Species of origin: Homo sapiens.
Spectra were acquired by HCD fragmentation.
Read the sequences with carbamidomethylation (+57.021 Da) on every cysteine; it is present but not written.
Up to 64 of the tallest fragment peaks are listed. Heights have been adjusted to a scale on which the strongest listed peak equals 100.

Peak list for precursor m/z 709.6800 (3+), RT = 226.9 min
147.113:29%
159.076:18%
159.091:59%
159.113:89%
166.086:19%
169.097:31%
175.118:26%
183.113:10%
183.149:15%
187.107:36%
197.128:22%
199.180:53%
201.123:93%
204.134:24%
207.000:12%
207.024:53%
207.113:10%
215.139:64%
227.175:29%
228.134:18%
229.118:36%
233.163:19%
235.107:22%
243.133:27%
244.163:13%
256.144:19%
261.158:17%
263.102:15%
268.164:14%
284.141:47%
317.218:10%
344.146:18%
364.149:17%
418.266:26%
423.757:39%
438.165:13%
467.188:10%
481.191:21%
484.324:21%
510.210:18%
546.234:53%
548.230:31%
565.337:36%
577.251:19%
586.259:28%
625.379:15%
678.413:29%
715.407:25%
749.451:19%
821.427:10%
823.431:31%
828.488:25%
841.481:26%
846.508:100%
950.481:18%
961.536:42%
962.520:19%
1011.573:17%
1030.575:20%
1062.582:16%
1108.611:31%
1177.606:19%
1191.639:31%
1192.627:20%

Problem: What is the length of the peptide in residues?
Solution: 19 residues.

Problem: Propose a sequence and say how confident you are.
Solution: SVYAEDAPWFDPAIFTIGK
Confidence: 0.90

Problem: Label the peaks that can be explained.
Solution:
* 147.113 = y1
* 204.134 = y2
* 317.218 = y3
* 159.113 = y3 2+
* 418.266 = y4
* 565.337 = y5
* 678.413 = y6
* 749.451 = y7
* 846.508 = y8
* 423.757 = y8 2+
* 961.536 = y9
* 1108.611 = y10
* 187.107 = b2
* 201.123 = y4-NH3 2+
* 169.097 = b2-H2O
* 364.149 = internal YAE
* 546.234 = internal PWFD
* 159.091 = imm. W

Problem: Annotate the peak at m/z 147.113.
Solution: The ion observed at m/z 147.113 is y1. It represents the last residue (K), charge 1+.

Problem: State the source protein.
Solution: GMP synthase [glutamine-hydrolyzing] (GMPS, P49915), residues 80 to 98.

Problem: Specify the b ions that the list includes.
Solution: b2.